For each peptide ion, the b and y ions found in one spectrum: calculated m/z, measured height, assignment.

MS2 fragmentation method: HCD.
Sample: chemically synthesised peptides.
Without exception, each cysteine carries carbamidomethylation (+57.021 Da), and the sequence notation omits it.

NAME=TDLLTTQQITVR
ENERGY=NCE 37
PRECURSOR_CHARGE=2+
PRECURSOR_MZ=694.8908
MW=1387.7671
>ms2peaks
175.119 (52) = y1
217.082 (100) = b2
274.187 (9) = y2
330.166 (68) = b3
375.235 (24) = y3
443.250 (8) = b4
488.319 (14) = y4
616.378 (23) = y5
744.436 (24) = y6
845.484 (39) = y7
946.532 (67) = y8
1059.616 (16) = y9

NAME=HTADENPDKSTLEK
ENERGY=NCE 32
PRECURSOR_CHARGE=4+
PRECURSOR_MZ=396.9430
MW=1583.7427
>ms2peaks
147.113 (49) = y1
239.114 (100) = b2
276.155 (22) = y2
306.503 (23) = y8^3
310.151 (22) = b3
389.239 (19) = y3
425.178 (92) = b4
459.251 (82) = y8^2
490.287 (9) = y4
554.221 (49) = b5
577.319 (33) = y5
668.263 (7) = b6
705.414 (15) = y6
820.441 (28) = y7
917.494 (9) = y8

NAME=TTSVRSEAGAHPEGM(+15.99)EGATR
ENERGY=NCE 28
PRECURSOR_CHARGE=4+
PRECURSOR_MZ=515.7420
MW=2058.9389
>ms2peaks
203.103 (18) = b2
276.167 (1) = y2
347.204 (2) = y3
381.193 (1) = b7^2
404.225 (3) = y4
460.888 (1) = b14^3
482.214 (13) = y9^2
509.900 (8) = b15^3
533.268 (2) = y5
549.270 (3) = b11^2
557.922 (2) = y16^3
590.944 (7) = y17^3
614.772 (2) = y12^2
619.955 (100) = y18^3
650.291 (5) = y13^2
653.638 (29) = y19^3
690.829 (4) = b14^2
737.325 (2) = y7
764.346 (3) = b15^2
963.420 (2) = y9